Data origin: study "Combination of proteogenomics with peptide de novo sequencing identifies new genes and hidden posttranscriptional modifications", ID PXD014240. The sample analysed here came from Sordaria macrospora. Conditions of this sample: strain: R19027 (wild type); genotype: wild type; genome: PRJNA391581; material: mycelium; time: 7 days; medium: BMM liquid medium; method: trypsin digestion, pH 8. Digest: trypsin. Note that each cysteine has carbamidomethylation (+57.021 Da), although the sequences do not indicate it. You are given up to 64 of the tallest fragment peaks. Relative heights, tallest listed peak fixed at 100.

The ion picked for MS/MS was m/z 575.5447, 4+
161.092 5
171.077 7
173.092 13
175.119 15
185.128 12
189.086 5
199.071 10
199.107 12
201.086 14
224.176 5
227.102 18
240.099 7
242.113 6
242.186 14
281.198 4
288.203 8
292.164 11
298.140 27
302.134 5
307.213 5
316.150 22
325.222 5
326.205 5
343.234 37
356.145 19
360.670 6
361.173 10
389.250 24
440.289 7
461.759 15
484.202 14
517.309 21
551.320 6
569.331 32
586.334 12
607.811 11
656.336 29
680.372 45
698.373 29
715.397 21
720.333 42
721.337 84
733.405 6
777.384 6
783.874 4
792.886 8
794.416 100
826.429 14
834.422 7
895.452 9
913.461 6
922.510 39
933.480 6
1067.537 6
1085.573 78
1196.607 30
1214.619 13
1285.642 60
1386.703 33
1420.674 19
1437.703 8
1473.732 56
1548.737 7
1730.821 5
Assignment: KLTPEEQSTAEYKNYQTLR, 0.99
Modifications: none | Precursor mass error: +0.2 ppm | Matched intensity: 71% | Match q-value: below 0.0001 | Measured neutral mass: 2298.150 Da | Order taken from the database: K1-L2
Explained peaks: internal ST-CO (161.092); internal ST-H2O (171.077); internal TA (173.092); y1 (175.119); internal ST (189.086); internal TP (199.107); internal AE (201.086); b2-H2O (224.176); internal PE (227.102); b2 (242.186); y2 (288.203); internal YK (292.164); internal TAE (302.134); b3-H2O (325.222); b3-NH3 (326.205); b3 (343.234); internal PEE (356.145); y3 (389.250); b4 (440.289); y7^2 (461.759); internal PEEQ (484.202); y4 (517.309); b5-H2O (551.320); b5 (569.331); y9^2 (607.811); y5 (680.372); b6 (698.373); y6-NH3 (777.384); y13-NH3^2 (792.886); y6 (794.416); b7 (826.429); b8-H2O (895.452); b8 (913.461); y7 (922.510); b10-H2O (1067.537); y8 (1085.573); y9-H2O (1196.607); y9 (1214.619); y10 (1285.642); y11 (1386.703); y12 (1473.732); y14 (1730.821)